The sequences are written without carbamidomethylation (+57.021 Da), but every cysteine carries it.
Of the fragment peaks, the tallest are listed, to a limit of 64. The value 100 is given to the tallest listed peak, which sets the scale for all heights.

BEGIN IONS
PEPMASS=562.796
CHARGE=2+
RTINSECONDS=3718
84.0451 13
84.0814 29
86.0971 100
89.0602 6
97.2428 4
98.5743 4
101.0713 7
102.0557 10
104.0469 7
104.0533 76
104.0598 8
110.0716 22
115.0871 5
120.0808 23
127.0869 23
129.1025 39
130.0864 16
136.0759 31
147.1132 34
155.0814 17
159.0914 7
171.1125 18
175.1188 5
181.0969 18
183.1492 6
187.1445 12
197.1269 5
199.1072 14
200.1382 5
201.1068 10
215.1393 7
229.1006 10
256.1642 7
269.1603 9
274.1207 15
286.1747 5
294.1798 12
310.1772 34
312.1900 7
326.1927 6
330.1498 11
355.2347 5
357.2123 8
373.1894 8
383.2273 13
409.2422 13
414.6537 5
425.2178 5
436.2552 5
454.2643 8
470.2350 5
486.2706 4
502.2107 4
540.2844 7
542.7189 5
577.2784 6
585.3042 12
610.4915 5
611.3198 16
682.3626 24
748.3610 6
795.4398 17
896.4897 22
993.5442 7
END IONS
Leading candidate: MPTLAAMVYK (confident)
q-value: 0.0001
Fragment assignments:
K-17 immonium 84.0814
L/I immonium 86.0971
M immonium 104.0533
y1-18 129.1025
y1-17 130.0864
Y immonium 136.0759
y1 147.1132
internal-PT-28 171.1125
internal-PT-18 181.0969
internal-TL-28 187.1445
internal-TL-18 197.1269
internal-PT 199.1072
a2 201.1068
internal-TL 215.1393
b2 229.1006
internal-LAA 256.1642
internal-AAM 274.1207
internal-TLA 286.1747
internal-PTL-18 294.1798
y2 310.1772
internal-PTL 312.1900
b3 330.1498
internal-TLAA 357.2123
internal-AAMV 373.1894
internal-PTLA 383.2273
y3 409.2422
b4-18 425.2178
internal-PTLAA 454.2643
y4 540.2844
b6 585.3042
y5 611.3198
y6 682.3626
y7 795.4398
y8 896.4897
y9 993.5442

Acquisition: Digestion enzyme: trypsin. Mass spectrometer Q Exactive, fragmentation HCD.